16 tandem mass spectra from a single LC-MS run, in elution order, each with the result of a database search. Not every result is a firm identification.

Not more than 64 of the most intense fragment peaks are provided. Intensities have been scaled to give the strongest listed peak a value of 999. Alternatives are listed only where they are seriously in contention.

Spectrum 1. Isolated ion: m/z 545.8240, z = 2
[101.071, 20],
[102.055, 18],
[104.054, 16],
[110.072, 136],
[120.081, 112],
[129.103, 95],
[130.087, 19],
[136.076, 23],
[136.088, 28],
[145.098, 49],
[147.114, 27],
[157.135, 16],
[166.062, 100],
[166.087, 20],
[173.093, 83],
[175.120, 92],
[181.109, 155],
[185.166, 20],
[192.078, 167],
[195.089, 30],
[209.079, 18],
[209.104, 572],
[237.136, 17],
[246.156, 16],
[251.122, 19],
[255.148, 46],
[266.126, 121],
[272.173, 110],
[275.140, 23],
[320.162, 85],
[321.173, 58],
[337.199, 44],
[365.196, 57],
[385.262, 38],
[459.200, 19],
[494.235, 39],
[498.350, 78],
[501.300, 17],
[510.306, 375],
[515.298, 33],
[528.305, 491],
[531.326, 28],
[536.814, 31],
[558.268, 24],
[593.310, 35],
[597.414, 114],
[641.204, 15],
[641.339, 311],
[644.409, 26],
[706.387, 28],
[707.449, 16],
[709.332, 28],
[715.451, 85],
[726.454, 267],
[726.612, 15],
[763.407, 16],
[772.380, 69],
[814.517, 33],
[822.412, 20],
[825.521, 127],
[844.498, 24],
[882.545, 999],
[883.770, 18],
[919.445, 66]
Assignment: no reliable match

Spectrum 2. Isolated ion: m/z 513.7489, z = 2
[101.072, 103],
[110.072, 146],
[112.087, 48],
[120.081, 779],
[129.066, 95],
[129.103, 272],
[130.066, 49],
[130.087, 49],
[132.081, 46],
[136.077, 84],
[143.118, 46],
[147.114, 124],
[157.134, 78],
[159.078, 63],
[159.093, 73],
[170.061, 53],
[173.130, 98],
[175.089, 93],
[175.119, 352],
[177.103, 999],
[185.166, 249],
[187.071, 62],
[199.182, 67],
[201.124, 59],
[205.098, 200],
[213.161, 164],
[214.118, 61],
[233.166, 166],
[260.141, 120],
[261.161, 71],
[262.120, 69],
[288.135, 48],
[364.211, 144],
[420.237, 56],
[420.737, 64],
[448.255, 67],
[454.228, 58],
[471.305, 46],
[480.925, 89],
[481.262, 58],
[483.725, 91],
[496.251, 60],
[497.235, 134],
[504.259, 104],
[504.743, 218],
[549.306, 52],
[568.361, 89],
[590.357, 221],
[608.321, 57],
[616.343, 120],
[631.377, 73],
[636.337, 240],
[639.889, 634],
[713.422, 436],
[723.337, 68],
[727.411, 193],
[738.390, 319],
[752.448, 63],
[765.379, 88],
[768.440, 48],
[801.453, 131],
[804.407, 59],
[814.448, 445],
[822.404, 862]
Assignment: GFGESTW(ox)VK
Conf.: 0.75
Ion assignments: 120.081 -> immonium F, 129.103 -> y1-H2O, 130.087 -> y1-NH3, 147.114 -> y1, 159.093 -> immonium W, 177.103 -> a2, 205.098 -> b2, 262.120 -> b3, 448.255 -> y3, 504.743 -> parent-H2O++, 549.306 -> y4, 636.337 -> y5, 765.379 -> y6, 822.404 -> y7

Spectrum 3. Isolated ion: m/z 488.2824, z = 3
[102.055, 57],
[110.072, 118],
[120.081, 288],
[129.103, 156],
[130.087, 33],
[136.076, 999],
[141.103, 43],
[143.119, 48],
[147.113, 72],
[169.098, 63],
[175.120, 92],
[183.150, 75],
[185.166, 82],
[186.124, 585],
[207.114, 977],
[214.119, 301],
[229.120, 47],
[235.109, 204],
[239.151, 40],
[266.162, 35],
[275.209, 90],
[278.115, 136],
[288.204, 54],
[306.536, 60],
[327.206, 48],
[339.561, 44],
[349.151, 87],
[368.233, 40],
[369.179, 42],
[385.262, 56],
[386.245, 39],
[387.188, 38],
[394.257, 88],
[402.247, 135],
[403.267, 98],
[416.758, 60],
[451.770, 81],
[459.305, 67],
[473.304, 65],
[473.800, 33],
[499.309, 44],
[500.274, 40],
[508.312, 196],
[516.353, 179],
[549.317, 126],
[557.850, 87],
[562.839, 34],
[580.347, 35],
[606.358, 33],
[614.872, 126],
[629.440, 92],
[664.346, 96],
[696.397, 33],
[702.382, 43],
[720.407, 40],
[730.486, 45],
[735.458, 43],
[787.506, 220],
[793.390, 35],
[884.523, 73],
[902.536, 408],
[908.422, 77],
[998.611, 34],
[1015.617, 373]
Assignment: unassigned

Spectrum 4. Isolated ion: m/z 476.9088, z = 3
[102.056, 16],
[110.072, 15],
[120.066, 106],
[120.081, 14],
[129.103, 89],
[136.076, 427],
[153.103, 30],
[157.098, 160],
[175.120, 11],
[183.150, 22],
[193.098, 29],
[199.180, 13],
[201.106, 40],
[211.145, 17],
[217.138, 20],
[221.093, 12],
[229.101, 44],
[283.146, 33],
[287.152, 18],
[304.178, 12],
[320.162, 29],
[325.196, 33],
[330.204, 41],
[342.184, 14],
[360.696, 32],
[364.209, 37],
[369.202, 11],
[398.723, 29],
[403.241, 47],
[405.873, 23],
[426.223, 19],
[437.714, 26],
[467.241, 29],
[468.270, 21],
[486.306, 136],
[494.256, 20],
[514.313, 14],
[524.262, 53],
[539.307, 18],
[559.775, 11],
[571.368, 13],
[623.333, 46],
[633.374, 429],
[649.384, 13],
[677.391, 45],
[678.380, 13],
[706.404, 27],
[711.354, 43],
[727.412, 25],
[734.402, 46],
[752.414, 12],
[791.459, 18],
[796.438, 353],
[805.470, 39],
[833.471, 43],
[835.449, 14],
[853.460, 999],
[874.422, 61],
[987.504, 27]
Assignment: GGVPMIYGDLGHGR
Conf.: 0.95
Ion assignments: 110.072 -> immonium H, 136.076 -> immonium Y, 175.120 -> y1, 369.202 -> y3, 405.873 -> y11+++, 426.223 -> y4, 437.714 -> y8++, 494.256 -> y9++, 539.307 -> y5, 559.775 -> y10++, 711.354 -> y7, 874.422 -> y8, 987.504 -> y9

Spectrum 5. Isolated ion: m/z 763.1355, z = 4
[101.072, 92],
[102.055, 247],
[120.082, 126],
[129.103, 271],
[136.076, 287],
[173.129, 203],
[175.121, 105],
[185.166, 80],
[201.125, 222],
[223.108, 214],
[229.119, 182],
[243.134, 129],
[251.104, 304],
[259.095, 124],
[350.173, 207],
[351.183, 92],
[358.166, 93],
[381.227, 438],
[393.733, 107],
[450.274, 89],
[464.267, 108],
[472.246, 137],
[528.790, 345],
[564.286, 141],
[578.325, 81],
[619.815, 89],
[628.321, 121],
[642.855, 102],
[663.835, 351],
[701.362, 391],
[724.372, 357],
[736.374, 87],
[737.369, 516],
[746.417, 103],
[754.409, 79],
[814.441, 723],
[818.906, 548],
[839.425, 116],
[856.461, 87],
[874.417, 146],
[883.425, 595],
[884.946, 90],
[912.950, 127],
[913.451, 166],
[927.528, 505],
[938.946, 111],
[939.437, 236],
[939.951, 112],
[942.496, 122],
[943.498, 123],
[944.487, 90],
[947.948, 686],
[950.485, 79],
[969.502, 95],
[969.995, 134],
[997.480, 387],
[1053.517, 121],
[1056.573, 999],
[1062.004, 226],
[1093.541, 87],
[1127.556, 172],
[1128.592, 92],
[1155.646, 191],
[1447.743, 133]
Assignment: FVAMHHPFTSPREEDLPLLESDPAGVR with an M+2 precursor
Conf.: 0.45
Ion assignments: 102.055 -> immonium E, 120.082 -> immonium F, 175.121 -> y1, 351.183 -> y7++, 472.246 -> y9++, 528.790 -> y10++, 701.362 -> y7, 938.946 -> b16-H2O++, 939.437 -> b16-NH3++, 943.498 -> y9, 947.948 -> b16++, 1056.573 -> y10

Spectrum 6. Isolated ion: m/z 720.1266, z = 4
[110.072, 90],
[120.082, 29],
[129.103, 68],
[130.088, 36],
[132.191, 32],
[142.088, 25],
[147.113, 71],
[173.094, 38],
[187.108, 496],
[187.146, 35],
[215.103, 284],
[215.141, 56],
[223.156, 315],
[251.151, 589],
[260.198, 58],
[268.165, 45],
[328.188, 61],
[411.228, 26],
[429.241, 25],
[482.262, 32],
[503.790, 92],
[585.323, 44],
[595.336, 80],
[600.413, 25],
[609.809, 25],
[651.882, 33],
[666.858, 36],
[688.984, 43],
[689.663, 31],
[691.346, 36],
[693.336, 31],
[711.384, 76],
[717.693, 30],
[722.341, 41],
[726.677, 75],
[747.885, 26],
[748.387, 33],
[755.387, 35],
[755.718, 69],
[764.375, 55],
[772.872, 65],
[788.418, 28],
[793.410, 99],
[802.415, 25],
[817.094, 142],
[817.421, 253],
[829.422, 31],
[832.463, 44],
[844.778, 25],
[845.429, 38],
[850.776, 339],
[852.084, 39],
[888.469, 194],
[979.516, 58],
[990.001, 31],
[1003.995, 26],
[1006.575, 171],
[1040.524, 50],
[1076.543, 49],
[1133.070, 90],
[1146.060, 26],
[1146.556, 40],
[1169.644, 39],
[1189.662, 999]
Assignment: DVITAINATHDRTHYYPGHDNLLIK
Conf.: 0.99
Ion assignments: 110.072 -> immonium H, 129.103 -> y1-H2O, 130.088 -> y1-NH3, 147.113 -> y1, 173.094 -> int TA, 187.108 -> a2, 187.146 -> y3++, 215.103 -> b2, 215.141 -> int IT, 260.198 -> y2, 328.188 -> b3, 411.228 -> b4-H2O, 429.241 -> b4, 482.262 -> b5-H2O, 503.790 -> y9++, 585.323 -> y10++, 600.413 -> y5, 666.858 -> y11++, 717.693 -> y18+++, 755.718 -> y19+++, 793.410 -> y20+++, 817.094 -> y21+++, 850.776 -> y22+++, 888.469 -> y23+++, 990.001 -> y16++, 1006.575 -> y9, 1040.524 -> y17++, 1133.070 -> y19++, 1169.644 -> y10

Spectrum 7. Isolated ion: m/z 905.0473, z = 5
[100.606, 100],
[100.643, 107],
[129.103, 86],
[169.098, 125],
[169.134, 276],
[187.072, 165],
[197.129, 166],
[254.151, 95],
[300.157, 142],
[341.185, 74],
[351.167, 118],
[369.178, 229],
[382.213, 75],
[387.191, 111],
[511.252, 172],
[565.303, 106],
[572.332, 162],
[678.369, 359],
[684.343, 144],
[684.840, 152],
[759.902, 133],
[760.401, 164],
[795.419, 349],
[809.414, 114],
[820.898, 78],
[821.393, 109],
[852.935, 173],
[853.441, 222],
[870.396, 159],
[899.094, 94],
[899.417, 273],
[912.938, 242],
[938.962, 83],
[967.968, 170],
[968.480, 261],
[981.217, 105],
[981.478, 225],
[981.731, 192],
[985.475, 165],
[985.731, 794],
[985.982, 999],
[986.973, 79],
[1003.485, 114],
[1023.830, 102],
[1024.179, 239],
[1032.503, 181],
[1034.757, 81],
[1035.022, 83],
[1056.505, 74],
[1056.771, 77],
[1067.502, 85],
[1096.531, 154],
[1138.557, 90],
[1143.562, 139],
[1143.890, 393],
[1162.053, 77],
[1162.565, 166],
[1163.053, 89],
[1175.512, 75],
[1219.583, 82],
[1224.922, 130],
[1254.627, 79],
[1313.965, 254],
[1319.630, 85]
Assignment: EGLSPVPAVNEPFDPAKHEAIMQEETDAYPDNTVIE(me)ELRR
Conf.: 0.10
Competing matches: EGLSPVPAVNEPFDPAKHEAIMQEETDAYPDNTVIEE(me)LRR 0.10; EGLSPVPAVNEPFDPAKHEAIMQEETDAYPDNTVIEELR(me)R 0.10
The site of the modification is ambiguous.
Ion assignments (best match): 187.072 -> b2, 300.157 -> b3, 369.178 -> b4-H2O, 382.213 -> int PAVN, 387.191 -> b4, 511.252 -> int PAVNE, 565.303 -> b6-H2O, 572.332 -> y9++, 678.369 -> y11++, 759.902 -> y12++, 760.401 -> y12++ iso1, 795.419 -> y13++, 852.935 -> y14++, 853.441 -> y14++ iso1, 967.968 -> y16++, 1023.830 -> y26+++, 1032.503 -> y17++, 1096.531 -> y18++, 1143.562 -> y29+++, 1143.890 -> y29+++ iso1, 1162.053 -> y19++

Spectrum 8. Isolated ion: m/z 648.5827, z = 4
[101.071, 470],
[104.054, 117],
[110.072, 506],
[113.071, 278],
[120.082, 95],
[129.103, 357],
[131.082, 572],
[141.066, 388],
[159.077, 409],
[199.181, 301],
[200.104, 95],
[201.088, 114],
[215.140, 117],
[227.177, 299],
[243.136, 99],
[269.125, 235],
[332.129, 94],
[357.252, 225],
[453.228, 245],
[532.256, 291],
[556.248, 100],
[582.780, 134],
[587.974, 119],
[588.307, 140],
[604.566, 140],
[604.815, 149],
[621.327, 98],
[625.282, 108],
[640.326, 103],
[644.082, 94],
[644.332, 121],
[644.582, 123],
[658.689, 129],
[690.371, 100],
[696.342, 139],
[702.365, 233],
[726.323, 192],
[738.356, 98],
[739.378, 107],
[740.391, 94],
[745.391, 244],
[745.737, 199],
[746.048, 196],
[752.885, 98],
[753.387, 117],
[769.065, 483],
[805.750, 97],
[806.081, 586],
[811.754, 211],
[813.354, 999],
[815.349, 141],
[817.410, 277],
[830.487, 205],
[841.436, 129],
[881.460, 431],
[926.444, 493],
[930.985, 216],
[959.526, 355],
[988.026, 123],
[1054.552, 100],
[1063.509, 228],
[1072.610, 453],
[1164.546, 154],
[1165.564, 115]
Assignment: no confident match

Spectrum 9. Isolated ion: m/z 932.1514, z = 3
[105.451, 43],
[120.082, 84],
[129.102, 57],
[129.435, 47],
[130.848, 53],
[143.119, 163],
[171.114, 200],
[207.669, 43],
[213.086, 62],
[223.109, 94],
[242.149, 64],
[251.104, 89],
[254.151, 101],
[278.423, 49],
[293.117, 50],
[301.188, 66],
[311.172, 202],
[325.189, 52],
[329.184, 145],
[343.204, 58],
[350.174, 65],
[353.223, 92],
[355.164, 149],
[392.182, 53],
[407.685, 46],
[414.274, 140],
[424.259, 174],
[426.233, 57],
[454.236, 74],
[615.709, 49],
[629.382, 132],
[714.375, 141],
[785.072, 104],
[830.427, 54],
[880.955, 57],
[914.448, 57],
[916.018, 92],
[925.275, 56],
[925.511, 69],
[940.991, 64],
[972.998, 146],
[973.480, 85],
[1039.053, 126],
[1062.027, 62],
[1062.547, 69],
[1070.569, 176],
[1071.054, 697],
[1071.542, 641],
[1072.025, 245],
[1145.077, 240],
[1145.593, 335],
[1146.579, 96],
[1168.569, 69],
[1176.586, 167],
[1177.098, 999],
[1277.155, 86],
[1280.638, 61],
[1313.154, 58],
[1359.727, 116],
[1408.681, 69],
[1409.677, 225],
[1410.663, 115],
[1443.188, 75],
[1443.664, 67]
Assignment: AVASLPDPVGEVESM(ox)WLRPN(deam)GLQVGR
Conf.: 0.50
Competing matches: AVASLPDPVGEVESMW(ox)LRPN(deam)GLQVGR 0.30
The site of the modification is ambiguous.
Ion assignments (best match): 143.119 -> a2, 171.114 -> b2, 242.149 -> b3, 254.151 -> int PVG, 301.188 -> a4, 311.172 -> b4-H2O, 329.184 -> b4, 424.259 -> b5-H2O, 629.382 -> y6, 830.427 -> y14++, 940.991 -> y17-CH4SO++, 972.998 -> y17++, 1039.053 -> y19-CH4SO++, 1062.547 -> y19-NH3++, 1071.054 -> y19++, 1168.569 -> y21-NH3++, 1177.098 -> y21++, 1277.155 -> y23++

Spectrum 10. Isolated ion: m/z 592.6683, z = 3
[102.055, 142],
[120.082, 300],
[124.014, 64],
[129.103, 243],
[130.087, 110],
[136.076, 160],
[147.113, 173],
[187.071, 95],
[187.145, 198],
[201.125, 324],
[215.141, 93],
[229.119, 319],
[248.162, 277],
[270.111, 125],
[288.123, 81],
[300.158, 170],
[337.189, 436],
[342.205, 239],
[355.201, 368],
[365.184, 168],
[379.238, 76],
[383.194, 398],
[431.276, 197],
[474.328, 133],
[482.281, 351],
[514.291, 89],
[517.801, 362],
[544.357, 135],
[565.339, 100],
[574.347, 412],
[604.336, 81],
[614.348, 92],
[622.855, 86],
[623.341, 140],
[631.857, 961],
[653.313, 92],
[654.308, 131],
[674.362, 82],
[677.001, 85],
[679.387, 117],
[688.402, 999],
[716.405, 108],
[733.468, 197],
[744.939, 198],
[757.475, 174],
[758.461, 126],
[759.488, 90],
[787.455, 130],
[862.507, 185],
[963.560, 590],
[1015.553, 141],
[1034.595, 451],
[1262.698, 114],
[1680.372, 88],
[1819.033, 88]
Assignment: EGTLLDLATEMK(me)IVTK
Conf.: 0.45
Ion assignments: 102.055 -> a1, 129.103 -> y1-H2O, 130.087 -> y1-NH3, 147.113 -> y1, 187.071 -> b2, 187.145 -> int TL-CO, 201.125 -> int VT, 215.141 -> int TL, 229.119 -> int LD, 248.162 -> y2, 270.111 -> b3-H2O, 288.123 -> b3, 300.158 -> int DLA, 342.205 -> int LLD, 383.194 -> b4-H2O, 482.281 -> y8++, 514.291 -> b5, 517.801 -> y9++, 565.339 -> y10-H2O++, 574.347 -> y10++, 622.855 -> y11-H2O++, 623.341 -> y11-NH3++, 631.857 -> y11++, 679.387 -> y12-H2O++, 688.402 -> y12++, 733.468 -> y6, 744.939 -> y13++, 862.507 -> y7, 963.560 -> y8, 1034.595 -> y9, 1262.698 -> y11

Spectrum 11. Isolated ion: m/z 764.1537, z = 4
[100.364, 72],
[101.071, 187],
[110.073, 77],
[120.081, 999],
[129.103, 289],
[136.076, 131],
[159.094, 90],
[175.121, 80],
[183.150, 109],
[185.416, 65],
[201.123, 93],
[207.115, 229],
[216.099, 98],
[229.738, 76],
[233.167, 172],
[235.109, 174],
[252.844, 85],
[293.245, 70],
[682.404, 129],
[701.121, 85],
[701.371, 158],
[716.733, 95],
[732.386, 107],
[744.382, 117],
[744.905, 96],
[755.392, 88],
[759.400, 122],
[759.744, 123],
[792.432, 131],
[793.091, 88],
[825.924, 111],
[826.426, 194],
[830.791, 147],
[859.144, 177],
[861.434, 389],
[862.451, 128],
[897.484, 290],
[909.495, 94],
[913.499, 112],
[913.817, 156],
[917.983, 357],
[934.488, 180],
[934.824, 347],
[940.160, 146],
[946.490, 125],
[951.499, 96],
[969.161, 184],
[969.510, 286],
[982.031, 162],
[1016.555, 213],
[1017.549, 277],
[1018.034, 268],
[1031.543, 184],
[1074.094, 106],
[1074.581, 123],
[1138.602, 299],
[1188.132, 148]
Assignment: FSQDSLVEIAKIAYTVNEQTENIGARR with an M+1 precursor
Conf.: 0.98
Ion assignments: 101.071 -> immonium Q, 120.081 -> immonium F, 136.076 -> immonium Y, 175.121 -> y1, 201.123 -> int SL, 207.115 -> a2, 216.099 -> int SQ, 235.109 -> b2, 744.382 -> y13++, 759.400 -> y20+++, 792.432 -> y21+++, 825.924 -> y14++, 826.426 -> y14++ iso1, 859.144 -> y23+++, 861.434 -> y15++, 897.484 -> y24+++, 917.983 -> y16++, 940.160 -> y25+++, 969.161 -> y26+++, 982.031 -> y17++, 1017.549 -> y18++, 1074.094 -> y19++, 1138.602 -> y20++, 1188.132 -> y21++

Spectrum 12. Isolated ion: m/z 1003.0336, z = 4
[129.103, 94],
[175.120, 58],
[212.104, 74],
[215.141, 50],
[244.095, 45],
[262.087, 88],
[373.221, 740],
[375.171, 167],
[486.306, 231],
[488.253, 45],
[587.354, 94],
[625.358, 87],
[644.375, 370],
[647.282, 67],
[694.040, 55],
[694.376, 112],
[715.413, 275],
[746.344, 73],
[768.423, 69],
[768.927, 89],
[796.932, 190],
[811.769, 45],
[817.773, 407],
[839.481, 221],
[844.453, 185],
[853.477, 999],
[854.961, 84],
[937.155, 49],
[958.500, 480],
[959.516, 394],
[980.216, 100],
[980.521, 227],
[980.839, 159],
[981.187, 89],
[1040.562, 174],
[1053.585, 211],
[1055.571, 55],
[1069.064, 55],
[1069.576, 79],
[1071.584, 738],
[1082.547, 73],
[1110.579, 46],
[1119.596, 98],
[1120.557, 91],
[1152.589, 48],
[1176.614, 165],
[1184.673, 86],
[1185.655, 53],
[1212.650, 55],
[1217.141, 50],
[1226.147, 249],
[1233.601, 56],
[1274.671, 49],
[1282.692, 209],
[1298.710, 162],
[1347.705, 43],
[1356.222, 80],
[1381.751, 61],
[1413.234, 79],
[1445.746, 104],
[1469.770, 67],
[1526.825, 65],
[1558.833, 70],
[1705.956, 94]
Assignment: KFADILKNHPVTGQGLPNYGTNVLM(ox)NVINEAGTLPTR
Conf.: 0.20
Competing matches: KFADILKNH(ox)PVTGQGLPNYGTNVLMNVINEAGTLPTR 0.10
The site of the modification is ambiguous.
Ion assignments (best match): 175.120 -> y1, 373.221 -> y3, 375.171 -> int PNY, 486.306 -> y4, 488.253 -> int LPNY, 587.354 -> y5, 644.375 -> y6, 647.282 -> int PNYGTN, 715.413 -> y7, 844.453 -> y8, 958.500 -> y9, 1071.584 -> y10, 1469.770 -> b27++

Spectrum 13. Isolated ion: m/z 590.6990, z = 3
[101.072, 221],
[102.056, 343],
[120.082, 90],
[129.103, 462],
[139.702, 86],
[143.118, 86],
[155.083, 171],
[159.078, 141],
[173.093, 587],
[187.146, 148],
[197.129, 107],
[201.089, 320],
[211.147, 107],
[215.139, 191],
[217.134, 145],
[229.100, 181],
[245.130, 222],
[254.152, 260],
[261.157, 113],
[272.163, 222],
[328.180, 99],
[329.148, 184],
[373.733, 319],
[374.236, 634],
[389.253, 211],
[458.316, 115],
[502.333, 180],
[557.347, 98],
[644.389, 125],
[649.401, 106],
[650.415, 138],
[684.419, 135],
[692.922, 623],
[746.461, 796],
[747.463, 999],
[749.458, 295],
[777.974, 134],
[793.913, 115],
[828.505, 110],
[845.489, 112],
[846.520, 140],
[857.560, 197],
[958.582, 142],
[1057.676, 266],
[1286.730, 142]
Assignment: ITGIPMVSLATKVILGR with an M+1 precursor
Conf.: 0.99
Ion assignments: 187.146 -> a2, 197.129 -> b2-H2O, 215.139 -> b2, 254.152 -> b3-H2O, 272.163 -> b3, 458.316 -> y4, 644.389 -> y12++, 684.419 -> y13-NH3++, 692.922 -> y13++, 749.458 -> y14++, 777.974 -> y15++, 828.505 -> y16++, 857.560 -> y8, 1057.676 -> y10

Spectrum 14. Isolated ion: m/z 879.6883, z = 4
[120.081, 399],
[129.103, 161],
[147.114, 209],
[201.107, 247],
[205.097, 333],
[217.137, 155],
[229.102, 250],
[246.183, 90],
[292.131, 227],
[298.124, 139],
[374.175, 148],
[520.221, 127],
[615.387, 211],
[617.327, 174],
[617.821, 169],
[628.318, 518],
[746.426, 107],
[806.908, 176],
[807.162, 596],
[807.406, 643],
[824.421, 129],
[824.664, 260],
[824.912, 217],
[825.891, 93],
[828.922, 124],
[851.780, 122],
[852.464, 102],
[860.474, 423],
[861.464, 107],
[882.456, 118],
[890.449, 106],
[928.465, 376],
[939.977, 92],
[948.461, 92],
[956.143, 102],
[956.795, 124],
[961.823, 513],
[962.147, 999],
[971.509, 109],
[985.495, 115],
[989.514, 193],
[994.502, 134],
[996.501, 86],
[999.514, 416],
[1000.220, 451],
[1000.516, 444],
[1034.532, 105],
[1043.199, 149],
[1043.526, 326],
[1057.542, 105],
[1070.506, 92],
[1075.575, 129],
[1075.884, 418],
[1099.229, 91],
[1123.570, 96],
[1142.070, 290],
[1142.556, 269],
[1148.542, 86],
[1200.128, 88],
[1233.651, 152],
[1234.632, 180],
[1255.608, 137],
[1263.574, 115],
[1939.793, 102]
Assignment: FGSPMITNDGVTIAREIELTDPFENMGAQLVK with a sodium ion in place of a proton (+21.982 Da) (unlocalised)
Conf.: 0.40
Ion assignments: 120.081 -> immonium F, 129.103 -> y1-H2O, 147.114 -> y1, 205.097 -> b2, 246.183 -> y2, 292.131 -> b3, 374.175 -> int PFE, 520.221 -> b5, 615.387 -> y6, 617.327 -> y11++, 746.426 -> y7, 806.908 -> y29++++, 807.162 -> y29++++ iso1, 851.780 -> y23+++, 860.474 -> y8, 961.823 -> y26+++, 971.509 -> y9-H2O, 989.514 -> y9, 999.514 -> y27+++, 1043.199 -> y28+++, 1043.526 -> y28+++ iso1, 1123.570 -> y31+++, 1142.070 -> b21++, 1233.651 -> y11, 1255.608 -> b23-NH3++

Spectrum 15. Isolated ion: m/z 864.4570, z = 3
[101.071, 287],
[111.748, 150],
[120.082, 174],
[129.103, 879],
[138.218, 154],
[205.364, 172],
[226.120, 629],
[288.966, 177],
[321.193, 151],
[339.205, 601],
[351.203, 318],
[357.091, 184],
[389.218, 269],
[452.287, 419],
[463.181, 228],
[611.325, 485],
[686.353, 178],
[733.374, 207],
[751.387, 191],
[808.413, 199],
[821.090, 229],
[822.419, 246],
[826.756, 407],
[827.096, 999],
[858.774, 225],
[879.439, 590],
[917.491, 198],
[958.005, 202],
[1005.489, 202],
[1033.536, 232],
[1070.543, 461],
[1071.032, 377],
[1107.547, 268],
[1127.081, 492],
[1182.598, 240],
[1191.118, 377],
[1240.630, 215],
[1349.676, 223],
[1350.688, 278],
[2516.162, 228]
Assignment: IPQIIAEFAEKLEEVGPNPYKGF with an M+2 precursor
Conf.: 0.90
Ion assignments: 101.071 -> immonium Q, 120.082 -> immonium F, 321.193 -> b3-H2O, 339.205 -> b3, 351.203 -> y3, 389.218 -> int PYK, 452.287 -> b4, 611.325 -> y5, 822.419 -> y7, 879.439 -> y8, 1107.547 -> y10, 1349.676 -> y12, 1350.688 -> y12 iso1

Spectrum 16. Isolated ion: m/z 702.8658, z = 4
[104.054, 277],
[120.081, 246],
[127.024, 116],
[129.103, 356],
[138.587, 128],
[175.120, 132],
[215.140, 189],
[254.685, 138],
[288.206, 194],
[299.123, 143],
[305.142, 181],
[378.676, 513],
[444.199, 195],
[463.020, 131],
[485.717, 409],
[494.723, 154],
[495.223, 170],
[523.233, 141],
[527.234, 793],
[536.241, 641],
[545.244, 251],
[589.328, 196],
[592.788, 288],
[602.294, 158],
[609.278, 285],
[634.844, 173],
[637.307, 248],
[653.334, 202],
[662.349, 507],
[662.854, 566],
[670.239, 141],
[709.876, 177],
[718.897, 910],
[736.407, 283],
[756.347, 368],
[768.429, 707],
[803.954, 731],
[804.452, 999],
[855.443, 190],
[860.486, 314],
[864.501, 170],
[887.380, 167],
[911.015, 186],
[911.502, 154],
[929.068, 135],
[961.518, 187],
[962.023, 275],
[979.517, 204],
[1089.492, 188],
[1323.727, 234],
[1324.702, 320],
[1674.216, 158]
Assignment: no reliable match

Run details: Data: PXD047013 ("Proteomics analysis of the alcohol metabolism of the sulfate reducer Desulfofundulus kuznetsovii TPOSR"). Material from Desulfofundulus sp. TPOSR was analysed. The sample: strain: TPOSR (DSM 110707); genome: GCF_011393055.1; material: cells; treatment: lactate (20 mM) as electron donor; time: mid-exponential phase. Proteins were proteolysed with trypsin. Run on Orbitrap Exploris 480, fragmented with HCD.